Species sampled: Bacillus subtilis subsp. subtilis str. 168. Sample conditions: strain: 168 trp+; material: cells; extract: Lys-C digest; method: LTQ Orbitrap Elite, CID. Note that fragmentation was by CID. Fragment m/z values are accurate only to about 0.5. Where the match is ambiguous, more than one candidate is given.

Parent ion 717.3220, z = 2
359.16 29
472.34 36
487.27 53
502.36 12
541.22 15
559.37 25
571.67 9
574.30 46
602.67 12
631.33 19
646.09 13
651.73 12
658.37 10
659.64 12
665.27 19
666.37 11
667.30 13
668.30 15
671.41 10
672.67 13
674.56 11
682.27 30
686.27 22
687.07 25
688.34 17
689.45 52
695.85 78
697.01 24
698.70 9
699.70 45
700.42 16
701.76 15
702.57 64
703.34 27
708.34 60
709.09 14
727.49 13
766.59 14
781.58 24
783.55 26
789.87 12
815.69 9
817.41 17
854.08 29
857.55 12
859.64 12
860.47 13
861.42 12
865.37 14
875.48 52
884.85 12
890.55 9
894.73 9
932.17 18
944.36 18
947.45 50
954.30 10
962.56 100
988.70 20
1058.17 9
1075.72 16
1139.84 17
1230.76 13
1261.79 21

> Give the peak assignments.
y4+ = 487.27; y5+ +S = 574.30; y6+ +D = 689.45; y7+ +W = 875.48; y8+ +S = 962.56; y9+ +I = 1075.72; y11+ +GE = 1261.79; b3+ +[Carbamyl]-EGE = 359.16; b4+ +I = 472.34; b5+ +S = 559.37; b7+ +WD = 860.47; b8+ +S = 947.45; y6-H2O+ = 671.41; b5-H2O+ = 541.22; b6-H2O+ = 727.49; parent-H2O++ = 708.34

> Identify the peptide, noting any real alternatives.
[Carbamyl]-EGEISWDSPWGK 90%

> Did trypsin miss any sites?
None.

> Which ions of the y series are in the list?
y4, y5, y6, y7, y8, y9 and y11.